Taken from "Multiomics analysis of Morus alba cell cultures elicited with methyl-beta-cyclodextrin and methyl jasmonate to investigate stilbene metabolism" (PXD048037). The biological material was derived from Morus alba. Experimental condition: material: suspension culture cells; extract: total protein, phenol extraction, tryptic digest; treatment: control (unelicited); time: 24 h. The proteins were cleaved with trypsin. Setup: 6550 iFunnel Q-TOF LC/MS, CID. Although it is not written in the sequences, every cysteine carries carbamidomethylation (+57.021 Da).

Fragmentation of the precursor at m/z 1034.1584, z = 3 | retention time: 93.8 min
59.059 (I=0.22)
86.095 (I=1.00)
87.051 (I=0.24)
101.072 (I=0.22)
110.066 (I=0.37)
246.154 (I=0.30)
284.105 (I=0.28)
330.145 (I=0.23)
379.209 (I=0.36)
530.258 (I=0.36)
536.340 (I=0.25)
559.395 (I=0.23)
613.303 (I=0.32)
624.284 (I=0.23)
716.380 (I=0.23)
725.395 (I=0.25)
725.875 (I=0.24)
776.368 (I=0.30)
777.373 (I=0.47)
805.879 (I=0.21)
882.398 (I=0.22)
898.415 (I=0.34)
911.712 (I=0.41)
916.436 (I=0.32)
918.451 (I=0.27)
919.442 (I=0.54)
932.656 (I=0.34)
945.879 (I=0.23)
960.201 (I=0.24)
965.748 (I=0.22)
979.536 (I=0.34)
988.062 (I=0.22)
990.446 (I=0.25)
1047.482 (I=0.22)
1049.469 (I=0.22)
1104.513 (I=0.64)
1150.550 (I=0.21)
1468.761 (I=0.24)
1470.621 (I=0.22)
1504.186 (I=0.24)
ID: VSASGQTGDLPLQTLYDSYGGDVYAYGFR
Reliability: strong
Mods: none
Formula: C139H202N34O47
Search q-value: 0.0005
Source protein: DUF642 domain-containing protein (L484_003208, W9RT32)
Position in protein: 133-161
Residues whose order the peaks leave open: V1-Q6, T7-L10, P11-L15, Y16-Y19, G21-V23, A25-Y26, G27-R29
Matched peaks:
- 86.095: imm. L/I
- 101.072: imm. Q
- 379.209: y3
- 530.258: b6
- 613.303: y5
- 776.368: y6
- 898.415: b10-H2O
- 916.436: b10
- 1047.482: y9
- 1104.513: y10
- 1468.761: b15